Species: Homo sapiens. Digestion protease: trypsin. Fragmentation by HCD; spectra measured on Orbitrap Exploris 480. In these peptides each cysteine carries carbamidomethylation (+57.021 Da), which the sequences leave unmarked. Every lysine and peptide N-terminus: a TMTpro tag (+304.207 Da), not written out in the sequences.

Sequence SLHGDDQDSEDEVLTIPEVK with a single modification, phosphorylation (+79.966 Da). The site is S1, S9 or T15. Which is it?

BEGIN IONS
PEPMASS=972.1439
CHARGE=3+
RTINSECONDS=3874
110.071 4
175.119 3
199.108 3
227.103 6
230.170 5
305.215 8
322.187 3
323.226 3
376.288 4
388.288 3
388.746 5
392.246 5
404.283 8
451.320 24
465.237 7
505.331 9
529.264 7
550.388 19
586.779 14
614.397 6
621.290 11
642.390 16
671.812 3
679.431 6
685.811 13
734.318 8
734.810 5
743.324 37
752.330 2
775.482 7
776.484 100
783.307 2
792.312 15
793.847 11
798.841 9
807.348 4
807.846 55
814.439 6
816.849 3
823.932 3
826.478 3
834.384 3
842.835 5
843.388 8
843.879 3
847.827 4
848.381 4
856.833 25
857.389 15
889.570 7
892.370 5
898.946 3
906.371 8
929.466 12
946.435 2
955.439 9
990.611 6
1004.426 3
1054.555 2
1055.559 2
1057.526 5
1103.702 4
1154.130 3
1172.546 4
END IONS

A modification at S9 accounts for b11(2+) at 792.312, b12(2+) at 856.833 and b13(2+) at 906.371, whereas one at T15 does not. b8(2+) at 586.779, b3 at 642.390 and b6 at 929.466 can be explained by S9 but not by S1. S9 is the modified position, so the peptide reads SLHGDDQDS(+79.97)EDEVLTIPEVK.

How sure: high, 99%
Fragment annotation: 451.320 y1, 550.388 y2, 679.431 y3, 776.484 y4, 388.746 y4(2+), 889.570 y5, 990.611 y6, 1103.702 y7, 392.246 b1, 505.331 b2, 642.390 b3, 814.439 b5, 929.466 b6, 465.237 b6(2+), 1057.526 b7, 529.264 b7(2+), 1172.546 b8, 586.779 b8(2+), 792.312 b11(2+), 856.833 b12(2+), 906.371 b13(2+), 621.290 b9-H3PO4(2+), 685.811 b10-H3PO4(2+), 743.324 b11-H3PO4(2+), 783.307 b11-H2O(2+), 807.846 b12-H3PO4(2+), 847.827 b12-H2O(2+), 857.389 b13-H3PO4(2+), 1004.426 b15-H2O(2+), 614.397 a3, 199.108 int PE-CO, 227.103 int PE, 110.071 Imm-H, 305.215 tag ion